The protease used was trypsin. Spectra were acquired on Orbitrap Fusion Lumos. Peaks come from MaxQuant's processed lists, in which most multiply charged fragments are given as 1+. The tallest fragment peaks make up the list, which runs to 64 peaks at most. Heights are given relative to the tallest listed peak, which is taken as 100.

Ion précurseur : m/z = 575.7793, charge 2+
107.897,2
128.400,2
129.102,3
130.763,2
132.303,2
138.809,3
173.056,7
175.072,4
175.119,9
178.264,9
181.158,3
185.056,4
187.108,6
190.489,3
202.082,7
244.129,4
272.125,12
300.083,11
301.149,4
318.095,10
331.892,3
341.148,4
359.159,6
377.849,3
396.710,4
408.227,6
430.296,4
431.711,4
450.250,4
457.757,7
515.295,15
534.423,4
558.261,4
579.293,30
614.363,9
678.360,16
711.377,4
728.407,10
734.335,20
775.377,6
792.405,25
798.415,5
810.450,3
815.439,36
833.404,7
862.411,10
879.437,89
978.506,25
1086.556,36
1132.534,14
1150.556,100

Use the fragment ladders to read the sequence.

The precursor, m/z 575.7793 with charge state 2+, has neutral mass 1149.544 Da.

The y ladder begins at 19.018 (water plus a proton) and is read from the C-terminus:
y1 175.119: +156.101 = R
y3 450.250: +275.131 = possibly F + Q, or K + M(+15.99) (order not shown)
y4 579.293: +129.043 = E
y5 678.360: +99.067 = V
y6 792.405: +114.045 = N
y7 879.437: +87.032 = S
y8 978.506: +99.069 = V
Gap from the last y ion to MH+: 172.05 = possibly D + G (order not shown)

b ladder as read from the N-terminus, with a proton (1.007) as the base:
b2 173.056: +172.049 = possibly D + G (order not shown)
b3 272.125: +99.069 = V
b4 359.159: +87.034 = S

Result: [172.049 Da]VSNVE[275.131 Da]R, incomplete where a mass is shown.

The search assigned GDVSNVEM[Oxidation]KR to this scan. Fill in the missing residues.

GD accounts for the 172.049 gap (calc. 172.048).
M[Oxidation]K accounts for the 275.131 gap (calc. 275.130).
The peptide's calculated mass is 1149.545 Da.

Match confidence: firm
Annotation: [(173.056, "b2"), (175.119, "y1"), (187.108, "internal VS"), (202.082, "internal SN"), (244.129, "a3"), (272.125, "b3"), (301.149, "internal VSN"), (341.148, "b4-H2O"), (359.159, "b4"), (396.710, "y6^2+"), (431.711, "y7-NH3^2+"), (450.250, "y3"), (515.295, "y4-CH4SO"), (579.293, "y4"), (614.363, "y5-CH4SO"), (678.360, "y5"), (728.407, "y6-CH4SO"), (775.377, "y6-NH3"), (792.405, "y6"), (815.439, "y7-CH4SO"), (862.411, "y7-NH3"), (879.437, "y7"), (978.506, "y8"), (1150.556, "precursor")]